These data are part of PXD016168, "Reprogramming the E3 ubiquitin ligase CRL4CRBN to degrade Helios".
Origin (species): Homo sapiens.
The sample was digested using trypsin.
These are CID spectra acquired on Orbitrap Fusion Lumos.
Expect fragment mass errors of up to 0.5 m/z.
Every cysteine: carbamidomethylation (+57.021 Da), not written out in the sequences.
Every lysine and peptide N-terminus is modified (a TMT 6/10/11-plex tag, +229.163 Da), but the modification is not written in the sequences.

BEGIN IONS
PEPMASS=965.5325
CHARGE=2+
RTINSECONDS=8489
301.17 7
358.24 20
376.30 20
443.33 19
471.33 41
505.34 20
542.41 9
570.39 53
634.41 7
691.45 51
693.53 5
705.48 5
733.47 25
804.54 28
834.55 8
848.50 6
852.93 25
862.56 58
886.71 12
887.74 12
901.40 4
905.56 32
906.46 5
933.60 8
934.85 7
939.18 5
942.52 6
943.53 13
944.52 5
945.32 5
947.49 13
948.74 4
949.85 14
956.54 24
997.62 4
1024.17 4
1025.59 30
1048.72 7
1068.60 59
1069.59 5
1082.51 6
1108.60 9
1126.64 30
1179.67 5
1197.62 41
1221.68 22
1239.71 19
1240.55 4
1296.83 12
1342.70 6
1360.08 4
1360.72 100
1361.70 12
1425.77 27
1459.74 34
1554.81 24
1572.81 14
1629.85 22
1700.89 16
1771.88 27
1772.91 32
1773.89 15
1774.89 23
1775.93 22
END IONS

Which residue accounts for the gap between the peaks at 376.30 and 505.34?
The gap is 129.04, which matches glutamate (E), residue mass 129.04.

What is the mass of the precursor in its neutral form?
1929.050 Da, which is the difference m/z − 1.00728 multiplied by 2.

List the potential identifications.
AGLVYEYTLGEEK [0.99]

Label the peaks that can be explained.
376.30 (y1) | 505.34 (y2) | 634.41 (y3) | 691.45 (y4) | 804.54 (y5) | 905.56 (y6) | 1068.60 (y7) | 1197.62 (y8) | 1360.72 (y9) | 1459.74 (y10) | 1572.81 (y11) | 1629.85 (y12) | 301.17 (b1) | 358.24 (b2) | 471.33 (b3) | 570.39 (b4) | 733.47 (b5) | 862.56 (b6) | 1025.59 (b7) | 1126.64 (b8) | 1239.71 (b9) | 1296.83 (b10) | 1425.77 (b11) | 1554.81 (b12) | 1179.67 (y8-H2O) | 1342.70 (y9-H2O) | 1108.60 (b8-H2O) | 1221.68 (b9-H2O) | 443.33 (a3) | 542.41 (a4) | 705.48 (a5) | 834.55 (a6) | 997.62 (a7) | 956.54 (precursor-H2O^2+) | 906.46 (y6 iso1) | 1069.59 (y7 iso1) | 1240.55 (b9 iso1) | 1361.70 (y9 iso1)